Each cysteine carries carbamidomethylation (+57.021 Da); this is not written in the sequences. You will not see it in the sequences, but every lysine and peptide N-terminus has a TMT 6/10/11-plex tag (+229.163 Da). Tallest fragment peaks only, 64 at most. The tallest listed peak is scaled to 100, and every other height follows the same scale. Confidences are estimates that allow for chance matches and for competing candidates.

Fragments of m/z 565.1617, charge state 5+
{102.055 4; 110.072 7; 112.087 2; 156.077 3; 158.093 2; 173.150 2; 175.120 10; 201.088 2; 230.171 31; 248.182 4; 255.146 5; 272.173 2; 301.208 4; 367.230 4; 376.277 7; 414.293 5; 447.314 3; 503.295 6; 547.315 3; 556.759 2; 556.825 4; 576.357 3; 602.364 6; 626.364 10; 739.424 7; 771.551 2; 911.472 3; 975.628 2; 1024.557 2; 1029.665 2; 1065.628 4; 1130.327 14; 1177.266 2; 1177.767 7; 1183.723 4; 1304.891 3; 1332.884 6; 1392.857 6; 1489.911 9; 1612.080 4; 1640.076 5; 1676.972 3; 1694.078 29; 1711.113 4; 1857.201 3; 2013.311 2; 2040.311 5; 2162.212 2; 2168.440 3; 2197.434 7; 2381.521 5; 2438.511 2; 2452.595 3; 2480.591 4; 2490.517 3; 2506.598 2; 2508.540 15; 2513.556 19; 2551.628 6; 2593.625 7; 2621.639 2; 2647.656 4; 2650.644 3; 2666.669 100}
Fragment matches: 175.120 -> y1; 272.173 -> y2; 626.364 -> y6; 1392.857 -> y11; 1489.911 -> y12; 975.628 -> b5; 1332.884 -> b6; 1640.076 -> b9; 1711.113 -> b10; 2647.656 -> b17; 158.093 -> y1-NH3; 255.146 -> y2-NH3; 1694.078 -> b10-NH3; 1304.891 -> a6; 1612.080 -> a9; 112.087 -> immonium R-NH3; 230.171 -> tag ion
Best candidate: SVTTKKPPLAQKPSVAPR
Estimated probability: 0.90
Runners-up: -
Modifications: only the fixed ones | Precursor error: -0.1 ppm | Matched intensity: 30% | Cleavages seen: 8 of 17 | Protein match: Huntingtin-interacting protein 1-related protein (HIP1R, O75146) | Protein positions: 1032-1049

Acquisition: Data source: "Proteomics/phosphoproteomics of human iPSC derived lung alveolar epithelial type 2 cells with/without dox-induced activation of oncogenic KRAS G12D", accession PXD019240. The specimen is from Homo sapiens. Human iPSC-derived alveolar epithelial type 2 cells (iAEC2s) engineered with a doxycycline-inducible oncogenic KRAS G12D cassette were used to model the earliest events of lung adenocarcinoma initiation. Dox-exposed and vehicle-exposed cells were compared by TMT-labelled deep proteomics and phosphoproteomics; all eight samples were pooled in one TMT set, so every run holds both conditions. Conditions of this sample: strain: iPSC line with NKX2-1 GFP and SFTPC tdTomato reporters; material: iPSC-derived alveolar epithelial type 2 cells; genotype: doxycycline-inducible KRAS G12D in AAVS1; extract: whole proteome; tmt mix: doxycycline vs vehicle. Digestion of the proteins employed trypsin. Measured on Q Exactive HF-X. Note that fragments of known charge are reported as if singly charged.